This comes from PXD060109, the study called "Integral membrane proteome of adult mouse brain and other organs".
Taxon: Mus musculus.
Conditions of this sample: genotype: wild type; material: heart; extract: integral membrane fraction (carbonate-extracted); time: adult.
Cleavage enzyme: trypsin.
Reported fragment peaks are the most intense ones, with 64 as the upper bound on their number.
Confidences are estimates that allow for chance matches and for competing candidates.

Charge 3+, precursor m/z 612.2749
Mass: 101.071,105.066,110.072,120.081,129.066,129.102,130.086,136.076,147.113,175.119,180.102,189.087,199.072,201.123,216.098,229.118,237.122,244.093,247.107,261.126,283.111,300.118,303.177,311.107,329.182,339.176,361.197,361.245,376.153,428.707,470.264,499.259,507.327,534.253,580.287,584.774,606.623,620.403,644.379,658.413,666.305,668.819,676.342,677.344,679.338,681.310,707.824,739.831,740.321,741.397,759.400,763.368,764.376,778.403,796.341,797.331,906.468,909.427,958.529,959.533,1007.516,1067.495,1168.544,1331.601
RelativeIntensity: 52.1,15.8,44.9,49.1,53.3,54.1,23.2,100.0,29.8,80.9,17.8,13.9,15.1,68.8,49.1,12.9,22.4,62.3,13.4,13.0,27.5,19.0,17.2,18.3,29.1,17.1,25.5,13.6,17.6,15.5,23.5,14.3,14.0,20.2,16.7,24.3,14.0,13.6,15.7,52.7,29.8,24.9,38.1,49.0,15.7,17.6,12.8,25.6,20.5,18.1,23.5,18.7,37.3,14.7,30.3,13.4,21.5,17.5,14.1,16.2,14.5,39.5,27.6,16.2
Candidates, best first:
  GADIM(+15.99)YTGTLDC(+57.02)W(+31.99)RK [good, 90%]
Mods: oxidation on M5, carbamidomethylation on C12 and dioxidation on W13; Formula: C77H119N21O27S2; Monoisotopic mass: 1833.8026 Da; Error: +0.2 ppm; Explained intensity: 40%; Bonds covered: 10 of 14; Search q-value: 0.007; Protein: ADP/ATP translocase 1 (Slc25a4, P48962); Location: 246-260; Organism: Mus musculus; Neutral mass: 1833.803 Da
Labelled peaks:
* 101.071 = a2
* 129.066 = b2
* 129.102 = y1-H2O
* 130.086 = y1-NH3
* 136.076 = Imm-Y
* 147.113 = y1
* 216.098 = a3
* 244.093 = b3
* 376.153 = int(DIM(+15.99))
* 534.253 = y8++
* 584.774 = y9++
* 666.305 = y10++
* 681.310 = y4
* 707.824 = y11-CH4SO++
* 739.831 = y11++
* 796.341 = y5
* 909.427 = y6
* 1067.495 = y8
* 1168.544 = y9
* 1331.601 = y10